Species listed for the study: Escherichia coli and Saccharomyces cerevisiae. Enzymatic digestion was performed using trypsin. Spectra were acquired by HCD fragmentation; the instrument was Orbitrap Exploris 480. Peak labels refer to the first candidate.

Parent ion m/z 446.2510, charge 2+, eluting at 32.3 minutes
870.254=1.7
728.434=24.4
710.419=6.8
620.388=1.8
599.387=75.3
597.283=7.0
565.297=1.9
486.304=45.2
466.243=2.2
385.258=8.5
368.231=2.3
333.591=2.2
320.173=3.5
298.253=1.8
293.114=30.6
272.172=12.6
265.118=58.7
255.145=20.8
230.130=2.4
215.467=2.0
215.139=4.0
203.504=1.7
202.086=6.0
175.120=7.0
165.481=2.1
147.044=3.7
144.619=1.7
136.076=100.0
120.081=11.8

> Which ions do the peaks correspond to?
Imm-Y 136.076, y5 599.387, a2 265.118, y4 486.304, b2 293.114, y6 728.434, y2-NH3 255.145, y2 272.172, y3 385.258, y1 175.120, y6-H2O 710.419, int. IT 215.139, y3-NH3 368.231

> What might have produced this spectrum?
1) YEITLPR (high)